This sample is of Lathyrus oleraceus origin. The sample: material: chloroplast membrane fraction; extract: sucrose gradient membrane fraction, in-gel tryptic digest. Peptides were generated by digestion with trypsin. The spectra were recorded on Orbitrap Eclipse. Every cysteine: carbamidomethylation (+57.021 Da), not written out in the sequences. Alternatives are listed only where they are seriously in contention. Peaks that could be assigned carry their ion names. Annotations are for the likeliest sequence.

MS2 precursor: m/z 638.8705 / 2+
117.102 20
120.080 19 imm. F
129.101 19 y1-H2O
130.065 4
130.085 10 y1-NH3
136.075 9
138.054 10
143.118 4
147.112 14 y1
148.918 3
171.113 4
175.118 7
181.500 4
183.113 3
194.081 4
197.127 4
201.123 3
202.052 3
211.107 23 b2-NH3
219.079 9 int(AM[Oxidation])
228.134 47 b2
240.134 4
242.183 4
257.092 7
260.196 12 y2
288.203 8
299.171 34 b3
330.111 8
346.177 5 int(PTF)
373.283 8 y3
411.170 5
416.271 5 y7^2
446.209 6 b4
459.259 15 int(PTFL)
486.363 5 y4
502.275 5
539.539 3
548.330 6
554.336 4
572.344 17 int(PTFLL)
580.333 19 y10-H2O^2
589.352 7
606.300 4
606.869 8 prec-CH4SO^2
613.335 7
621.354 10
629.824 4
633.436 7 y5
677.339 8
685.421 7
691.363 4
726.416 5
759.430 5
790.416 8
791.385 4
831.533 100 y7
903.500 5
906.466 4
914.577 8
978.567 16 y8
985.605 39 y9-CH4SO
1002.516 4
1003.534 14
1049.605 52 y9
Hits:
* VQAM[Oxidation]PTFLLLK (confidence 50%)
* VQAM[Oxidation]PTFILIK (confidence 50%)
Precursor neutral mass: 1275.726 Da